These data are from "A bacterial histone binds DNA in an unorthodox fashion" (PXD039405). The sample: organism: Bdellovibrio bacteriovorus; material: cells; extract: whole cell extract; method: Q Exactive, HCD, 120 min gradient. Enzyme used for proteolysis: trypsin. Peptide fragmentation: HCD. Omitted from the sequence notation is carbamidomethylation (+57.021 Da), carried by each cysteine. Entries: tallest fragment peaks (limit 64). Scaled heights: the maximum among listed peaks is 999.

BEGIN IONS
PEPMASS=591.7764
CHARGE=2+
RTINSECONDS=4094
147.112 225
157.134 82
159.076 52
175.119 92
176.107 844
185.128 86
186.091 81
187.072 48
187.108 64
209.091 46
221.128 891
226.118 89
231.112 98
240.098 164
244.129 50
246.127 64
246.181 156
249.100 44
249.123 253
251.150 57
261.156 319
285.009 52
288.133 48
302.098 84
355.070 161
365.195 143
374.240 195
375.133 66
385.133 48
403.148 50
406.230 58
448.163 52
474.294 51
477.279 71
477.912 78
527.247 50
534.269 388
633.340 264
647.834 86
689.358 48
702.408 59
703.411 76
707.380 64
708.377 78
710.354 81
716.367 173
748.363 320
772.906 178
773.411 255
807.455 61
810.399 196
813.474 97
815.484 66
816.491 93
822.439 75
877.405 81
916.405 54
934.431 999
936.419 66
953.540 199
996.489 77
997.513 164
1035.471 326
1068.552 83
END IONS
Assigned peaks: 147.112: y1+ +K; 261.156: y2+ +N; 374.240: y3+ +L; 534.269: y4+ +C; 633.340: y5+ +V; 748.363: y6+ +D; 877.405: y7+ +E; 934.431: y8+ +G; 1035.471: y9+ +T; 249.123: b2+ +FT; 244.129: y2-NH3+; 916.405: y8-H2O+; 231.112: b2-H2O+; 288.133: b3-H2O+; 221.128: a2+; 159.076: int(TG); 187.072: int(GE); 302.098: int(GED); 375.133: int(DVC); 403.148: int(TGED)
Rank 1: FTGEDVCLNK
Conf.: near certain
Close rivals: n/a
Mods: only the fixed ones
Molecular formula: C50H79N13O18S
Monoisotopic mass: 1181.5387 Da
Intensity explained: 49%
Bonds covered: 9 of 9
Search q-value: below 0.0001
From protein: Peptidase T (B9G79_04755, A0A1Z3N649)
Residues: 100-109
Protein's organism: Bdellovibrio bacteriovorus
Precursor neutral mass: 1181.538 Da